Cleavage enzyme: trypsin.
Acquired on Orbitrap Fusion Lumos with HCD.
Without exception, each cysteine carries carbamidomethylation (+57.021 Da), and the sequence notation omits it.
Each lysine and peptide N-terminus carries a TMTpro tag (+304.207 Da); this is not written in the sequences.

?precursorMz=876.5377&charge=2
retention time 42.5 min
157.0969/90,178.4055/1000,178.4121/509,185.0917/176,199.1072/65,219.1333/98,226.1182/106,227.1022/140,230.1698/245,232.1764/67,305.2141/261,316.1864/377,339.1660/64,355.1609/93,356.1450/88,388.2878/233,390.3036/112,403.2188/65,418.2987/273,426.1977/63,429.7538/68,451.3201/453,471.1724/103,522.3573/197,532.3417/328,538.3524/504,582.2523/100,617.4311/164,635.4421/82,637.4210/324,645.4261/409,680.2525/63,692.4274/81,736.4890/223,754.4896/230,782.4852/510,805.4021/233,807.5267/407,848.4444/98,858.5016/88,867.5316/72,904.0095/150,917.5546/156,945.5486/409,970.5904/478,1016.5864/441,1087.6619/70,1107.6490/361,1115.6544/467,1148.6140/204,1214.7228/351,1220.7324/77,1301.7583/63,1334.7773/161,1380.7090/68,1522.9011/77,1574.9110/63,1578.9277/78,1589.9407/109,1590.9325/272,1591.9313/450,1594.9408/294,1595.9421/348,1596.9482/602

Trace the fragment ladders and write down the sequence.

Precursor at m/z 876.5377 and 2+, hence neutral mass 1751.061 Da.

From a start of water plus a proton (19.018), the y ions read from the C-terminal end:
y1 451.3201: +432.3023 = K(+304.21)
y2 538.3524: +87.0323 = S
y3 637.4210: +99.0686 = V
y4 736.4890: +99.0680 = V
y5 807.5267: +71.0377 = A
y6 970.5904: +163.0637 = Y
y7 1107.6490: +137.0586 = H
y8 1220.7324: +113.0834 = L/I
y9 1334.7773: +114.0449 = N
The whole peptide (MH+) lies 417.29 above the last y ion, matching L/I with the terminal +304.21

b-ion ladder, read starting at the N-terminus, from a single proton (1.007):
b1 418.2987: +417.2914 = L/I with the terminal +304.21
b2 532.3417: +114.0430 = N
b3 645.4261: +113.0844 = L/I
b4 782.4852: +137.0591 = H
b5 945.5486: +163.0634 = Y
b6 1016.5864: +71.0378 = A
b7 1115.6544: +99.0680 = V
b8 1214.7228: +99.0684 = V
b9 1301.7583: +87.0355 = S
From the last b ion to the whole peptide (MH+ - H2O): 432.30 = K(+304.21)

LNLHYAVVSK, calculated mass 1751.059 Da, is the peptide that was matched. Note that the steps do not separate L from I.

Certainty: 99%
Interpreted peaks:
305.21 → whole tag
390.30 → a1
418.30 → b1
451.32 → y1
532.34 → b2
538.35 → y2
617.43 → a3
637.42 → y3
645.43 → b3
736.49 → y4
754.49 → a4
782.49 → b4
807.53 → y5
867.53 → precursor-H2O^2
917.55 → a5
945.55 → b5
970.59 → y6
1016.59 → b6
1087.66 → a7
1107.65 → y7
1115.65 → b7
1214.72 → b8
1220.73 → y8
1301.76 → b9
1334.78 → y9